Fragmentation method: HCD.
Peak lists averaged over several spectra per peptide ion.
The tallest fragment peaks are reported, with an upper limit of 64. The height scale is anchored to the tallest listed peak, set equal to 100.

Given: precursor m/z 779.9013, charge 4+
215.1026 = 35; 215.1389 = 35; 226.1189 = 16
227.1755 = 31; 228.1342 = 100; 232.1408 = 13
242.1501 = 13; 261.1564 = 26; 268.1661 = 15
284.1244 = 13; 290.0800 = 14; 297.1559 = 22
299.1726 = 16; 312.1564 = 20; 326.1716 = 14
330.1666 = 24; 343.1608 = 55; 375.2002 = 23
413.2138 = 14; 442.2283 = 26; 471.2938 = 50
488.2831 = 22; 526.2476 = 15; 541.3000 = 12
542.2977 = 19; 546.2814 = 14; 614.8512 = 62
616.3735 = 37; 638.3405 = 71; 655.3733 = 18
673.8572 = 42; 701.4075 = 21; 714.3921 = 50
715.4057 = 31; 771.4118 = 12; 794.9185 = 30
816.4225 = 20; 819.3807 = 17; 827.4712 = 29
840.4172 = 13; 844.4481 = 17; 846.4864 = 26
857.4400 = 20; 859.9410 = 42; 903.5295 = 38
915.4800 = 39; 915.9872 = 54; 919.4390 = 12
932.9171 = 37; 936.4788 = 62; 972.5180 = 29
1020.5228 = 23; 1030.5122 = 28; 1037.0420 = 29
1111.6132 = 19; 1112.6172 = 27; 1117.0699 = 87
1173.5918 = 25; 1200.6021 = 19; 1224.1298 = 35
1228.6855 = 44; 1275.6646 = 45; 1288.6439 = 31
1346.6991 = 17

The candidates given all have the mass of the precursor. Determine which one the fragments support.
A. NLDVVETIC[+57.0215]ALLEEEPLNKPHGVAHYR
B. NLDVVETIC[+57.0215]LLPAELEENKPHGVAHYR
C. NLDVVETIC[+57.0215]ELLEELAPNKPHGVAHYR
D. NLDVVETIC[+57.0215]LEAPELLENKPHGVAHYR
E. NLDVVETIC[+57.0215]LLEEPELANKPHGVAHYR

NLDVVETIC[+57.0215]ELLEELAPNKPHGVAHYR (C).

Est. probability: 0.99
What each peak is: 215.1026 internal DV; 215.1389 internal TI; 227.1755 internal LL; 228.1342 b2; 290.0800 internal C[+57.0215]E; 312.1564 internal VET-H2O; 330.1666 internal VET; 343.1608 b3; 442.2283 b4; 541.3000 b5; 546.2814 y4; 638.3405 y11++; 673.8572 y12++; 794.9185 y14++; 816.4225 y21+++; 915.9872 y16++; 919.4390 y8-NH3; 936.4788 y8; 972.5180 y17++; 1037.0420 y18++; 1117.0699 y19++; 1224.1298 y21++; 1275.6646 y11; 1288.6439 y22++; 1346.6991 y12